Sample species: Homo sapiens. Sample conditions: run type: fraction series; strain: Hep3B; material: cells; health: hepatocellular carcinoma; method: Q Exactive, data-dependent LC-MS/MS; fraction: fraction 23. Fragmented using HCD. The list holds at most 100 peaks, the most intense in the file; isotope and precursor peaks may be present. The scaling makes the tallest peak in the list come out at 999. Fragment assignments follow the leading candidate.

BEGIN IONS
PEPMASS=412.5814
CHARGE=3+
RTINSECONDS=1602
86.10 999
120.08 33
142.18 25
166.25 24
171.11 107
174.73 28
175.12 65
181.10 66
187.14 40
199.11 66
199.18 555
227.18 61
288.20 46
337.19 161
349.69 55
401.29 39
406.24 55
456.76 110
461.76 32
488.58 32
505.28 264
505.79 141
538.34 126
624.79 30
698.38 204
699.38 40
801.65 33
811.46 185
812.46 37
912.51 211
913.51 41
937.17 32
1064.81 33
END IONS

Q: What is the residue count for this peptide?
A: Peptide length = 10 residues.

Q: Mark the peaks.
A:
y1	175.12
y2	288.20
y3	401.29
y4	538.34
y5	698.38
y5 2+	349.69
y6	811.46
y6 2+	406.24
y7	912.51
y7 2+	456.76
y8 2+	505.28
y8 3+	337.19
b2	227.18
a2	199.18
int(PT-CO)	171.11
int(PT-H2O)	181.10
int(PT)	199.11
Imm-L/I	86.10
y8 2+ isotope	505.79
y5 isotope	699.38
y6 isotope	812.46
y7 isotope	913.51

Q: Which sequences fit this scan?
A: IIPTLC[+57.0215]HLLR
Estimated confidence: 99%